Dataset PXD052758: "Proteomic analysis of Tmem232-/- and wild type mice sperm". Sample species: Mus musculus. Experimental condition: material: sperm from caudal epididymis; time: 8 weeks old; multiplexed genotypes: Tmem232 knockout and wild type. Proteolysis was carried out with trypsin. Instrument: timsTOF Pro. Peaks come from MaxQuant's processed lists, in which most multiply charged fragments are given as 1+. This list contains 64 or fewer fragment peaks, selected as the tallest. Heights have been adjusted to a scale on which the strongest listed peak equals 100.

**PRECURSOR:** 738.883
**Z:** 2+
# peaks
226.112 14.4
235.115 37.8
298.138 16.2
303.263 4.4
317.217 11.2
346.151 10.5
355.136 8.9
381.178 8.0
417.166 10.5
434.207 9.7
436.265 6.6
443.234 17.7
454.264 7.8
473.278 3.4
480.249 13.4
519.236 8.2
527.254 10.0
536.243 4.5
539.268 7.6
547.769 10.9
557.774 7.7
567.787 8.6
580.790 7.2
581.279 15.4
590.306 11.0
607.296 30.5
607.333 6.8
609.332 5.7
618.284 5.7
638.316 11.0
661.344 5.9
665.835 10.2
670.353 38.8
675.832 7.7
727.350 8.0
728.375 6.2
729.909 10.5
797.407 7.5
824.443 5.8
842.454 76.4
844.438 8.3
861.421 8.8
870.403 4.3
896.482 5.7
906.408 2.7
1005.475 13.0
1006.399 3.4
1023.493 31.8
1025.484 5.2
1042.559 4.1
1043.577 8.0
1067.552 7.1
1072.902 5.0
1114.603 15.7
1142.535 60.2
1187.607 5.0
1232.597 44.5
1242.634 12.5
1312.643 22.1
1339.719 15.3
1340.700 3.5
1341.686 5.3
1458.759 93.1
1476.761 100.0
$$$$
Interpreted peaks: 317.217 = y3, 842.454 = y7, 1042.559 = y9, 1242.634 = y11, 1339.719 = y12, 670.353 = y12++, 235.115 = b2, 536.243 = b5, 1023.493 = b9, 665.835 = b12++, 436.265 = y4-H2O, 728.375 = y6-NH3, 661.344 = y12-H2O++, 346.151 = b3-H2O, 1005.475 = b9-H2O, 1142.535 = b10-H2O, 607.296 = b11-H2O++, 1312.643 = b12-H2O, 1476.761 = precursor, 298.138 = internal PEA
Top hit: HPEATVPQYHAVK - confident, 99%
Calculated monoisotopic mass: 1475.7521 Da | Intensity explained: 52% | Cleavages seen: 8 of 12 | Source protein: Integrin alpha-7 (Itga7, Q61738) | Precursor neutral mass: 1475.751 Da